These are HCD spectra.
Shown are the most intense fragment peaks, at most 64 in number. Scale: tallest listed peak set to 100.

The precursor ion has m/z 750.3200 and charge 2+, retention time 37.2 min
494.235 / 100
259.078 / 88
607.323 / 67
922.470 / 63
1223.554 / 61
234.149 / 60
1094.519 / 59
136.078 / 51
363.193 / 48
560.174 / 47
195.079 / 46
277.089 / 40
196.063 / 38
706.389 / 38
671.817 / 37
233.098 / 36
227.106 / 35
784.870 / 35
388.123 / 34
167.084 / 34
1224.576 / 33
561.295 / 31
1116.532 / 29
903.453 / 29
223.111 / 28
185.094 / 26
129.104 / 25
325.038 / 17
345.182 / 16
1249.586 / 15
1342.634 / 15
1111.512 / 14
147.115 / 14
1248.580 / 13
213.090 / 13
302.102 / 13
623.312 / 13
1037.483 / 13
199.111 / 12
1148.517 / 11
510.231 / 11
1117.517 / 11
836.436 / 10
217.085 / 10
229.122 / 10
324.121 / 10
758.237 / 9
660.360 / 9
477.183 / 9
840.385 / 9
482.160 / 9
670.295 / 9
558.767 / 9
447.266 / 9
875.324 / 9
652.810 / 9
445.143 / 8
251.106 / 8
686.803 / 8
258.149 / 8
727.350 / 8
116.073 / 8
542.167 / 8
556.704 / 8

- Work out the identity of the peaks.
  147.12: y1 +K, 234.15: y2 +S, 363.19: y3 +E, 494.24: y4 +M, 607.32: y5 +I, 706.39: y6 +V, 922.47: y8 +SE, 1037.48: y9 +D, 1094.52: y10 +G, 1223.55: y11 +E, 277.09: b2 +EM(+15.99), 129.10: y1-H2O, 345.18: y3-H2O, 213.09: b2-CH4SO, 259.08: b2-H2O, 388.12: b3-H2O, 445.14: b4-H2O, 560.17: b5-H2O, 875.32: b8-H2O, 217.09: SE internal, 229.12: EV internal, 302.10: EGD internal

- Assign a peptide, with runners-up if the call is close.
  EM(+15.99)EGDSEVIMESK
Probability correct: 0.99

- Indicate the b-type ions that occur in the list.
  b2.

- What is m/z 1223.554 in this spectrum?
  m/z: 1223.554 | Ion: y11 | Description: the last 11 residues (EGDSEVIMESK), charge 1+

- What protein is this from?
  Protein FAM177A1 (FAM177A1, Q8N128), residues 193 to 205.